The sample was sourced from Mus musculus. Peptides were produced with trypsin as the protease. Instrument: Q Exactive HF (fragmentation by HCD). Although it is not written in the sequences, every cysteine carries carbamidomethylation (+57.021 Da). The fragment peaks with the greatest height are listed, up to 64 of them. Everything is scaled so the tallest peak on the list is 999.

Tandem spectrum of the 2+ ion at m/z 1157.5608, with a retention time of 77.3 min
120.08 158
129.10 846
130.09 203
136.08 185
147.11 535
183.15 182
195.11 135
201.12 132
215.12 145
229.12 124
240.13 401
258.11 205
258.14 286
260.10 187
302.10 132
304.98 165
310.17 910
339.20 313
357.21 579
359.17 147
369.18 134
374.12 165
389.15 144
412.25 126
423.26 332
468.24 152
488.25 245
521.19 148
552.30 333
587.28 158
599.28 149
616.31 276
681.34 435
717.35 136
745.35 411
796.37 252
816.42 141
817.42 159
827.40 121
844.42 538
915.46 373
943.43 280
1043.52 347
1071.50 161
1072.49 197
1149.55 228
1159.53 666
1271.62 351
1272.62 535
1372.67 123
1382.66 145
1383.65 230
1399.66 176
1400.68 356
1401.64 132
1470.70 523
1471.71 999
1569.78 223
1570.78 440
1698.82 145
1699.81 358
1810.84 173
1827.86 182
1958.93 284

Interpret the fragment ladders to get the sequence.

Taking the precursor at m/z 1157.5608 with its charge of 2+, we get a neutral mass of 2313.107 Da.

From the C-terminus, the y series, with water plus one proton (19.018) as its origin:
y1 147.11: +128.09 = K
y2 310.17: +163.06 = Y
y3 423.26: +113.09 = L/I
y4 552.30: +129.04 = E
y5 681.34: +129.04 = E
y6 796.37: +115.03 = D
y7 943.43: +147.06 = F
y8 1071.50: +128.07 = Q
y10 1271.62: +200.12 = perhaps L/I + S, or T + V (order unknown)
y11 1399.66: +128.04 = Q
y12 1470.70: +71.04 = A
y13 1569.78: +99.08 = V
y14 1698.82: +129.04 = E
How far from the last y ion to MH+? 615.29 = a gap, not read here

b-ion series, N-terminus onward, starting at 1.007 (a proton):
b2 258.14: +257.13 = perhaps A + W, or E + K, or R + T (order unknown)
b3 357.21: +99.07 = V
b4 488.25: +131.04 = M
b5 616.31: +128.06 = Q
b6 745.35: +129.04 = E
b7 844.42: +99.07 = V
b8 915.46: +71.04 = A
b9 1043.52: +128.06 = Q

These singly charged ions give only part of the sequence: {257.13}VMQEVAQ{200.12}QFDEELYK. Mass does not tell L from I, so L stands for either.

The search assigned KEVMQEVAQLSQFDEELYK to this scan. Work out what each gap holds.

- KE: calculated 257.138, observed 257.13
- LS: calculated 200.116, observed 200.12
Total: 2313.120 Da calculated, 2313.107 Da from the precursor.

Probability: 0.99
Peak annotations:
y1	147.11
y2	310.17
y3	423.26
y4	552.30
y5	681.34
y6	796.37
y7	943.43
y8	1071.50
y10	1271.62
y11	1399.66
y12	1470.70
y13	1569.78
y14	1698.82
b2	258.14
b3	357.21
b4	488.25
b5	616.31
b6	745.35
b7	844.42
b8	915.46
b9	1043.52
y1-H2O	129.10
y1-NH3	130.09
y11-NH3	1382.66
b2-H2O	240.13
b3-H2O	339.20
b5-NH3	599.28
b7-NH3	827.40
internal-LS	201.12
internal-EV	229.12
internal-QE	258.11
internal-MQ	260.10
internal-VMQ	359.17
internal-DEE	374.12
internal-MQE	389.15
internal-VAQL	412.25
internal-FDEE	521.19
imm. F	120.08
imm. Y	136.08
y8 isotope	1072.49
y10 isotope	1272.62